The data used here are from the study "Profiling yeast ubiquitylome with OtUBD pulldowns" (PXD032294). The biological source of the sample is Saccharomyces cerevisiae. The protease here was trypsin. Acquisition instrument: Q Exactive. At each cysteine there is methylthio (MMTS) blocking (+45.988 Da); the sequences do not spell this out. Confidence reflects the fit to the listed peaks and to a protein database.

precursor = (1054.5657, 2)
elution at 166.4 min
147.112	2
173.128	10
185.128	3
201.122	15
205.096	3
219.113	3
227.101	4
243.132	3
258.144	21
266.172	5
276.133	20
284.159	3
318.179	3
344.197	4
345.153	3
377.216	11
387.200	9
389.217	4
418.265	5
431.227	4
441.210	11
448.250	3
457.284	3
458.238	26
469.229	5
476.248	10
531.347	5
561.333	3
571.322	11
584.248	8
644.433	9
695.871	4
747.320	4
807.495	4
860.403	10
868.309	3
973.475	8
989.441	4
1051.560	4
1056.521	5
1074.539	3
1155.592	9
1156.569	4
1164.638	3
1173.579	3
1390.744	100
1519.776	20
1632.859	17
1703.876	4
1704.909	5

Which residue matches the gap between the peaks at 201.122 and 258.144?
Here the gap is 57.022, a match for glycine (G) with its residue mass of 57.021.

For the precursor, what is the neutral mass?
It is 2107.117 Da, since (m/z − 1.00728) × 2 gives that value.

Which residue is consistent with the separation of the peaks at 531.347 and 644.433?
Observed 113.086, residue mass 113.084, matched to leucine or isoleucine (L/I).

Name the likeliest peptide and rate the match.
1. SLGFALEPELEDYLLTVAK | firm

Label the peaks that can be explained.
mz,ion
147.112,y1 +K
418.265,y4 +TVA
531.347,y5 +L
644.433,y6 +L
807.495,y7 +Y
1051.560,y9 +ED
1164.638,y10 +L
1390.744,y12 +PE
695.871,y12 2+
1519.776,y13 +E
1632.859,y14 +L
1703.876,y15 +A
201.122,b2 +SL
258.144,b3 +G
476.248,b5 +FA
387.200,b4-H2O
458.238,b5-H2O
571.322,b6-H2O
173.128,a2
448.250,a5
185.128,internal AL
205.096,internal GF
219.113,internal FA
227.101,internal EP
243.132,internal LE
276.133,internal GFA
318.179,internal LGF
389.217,internal LGFA
469.229,internal LEPE
747.320,internal PELEDY

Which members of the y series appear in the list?
y1, y4, y5, y6, y7, y9, y10, y12, y13, y14 and y15.

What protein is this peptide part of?
Phospholipid-transporting ATPase DRS2 (DRS2, P39524), residues 901 to 919.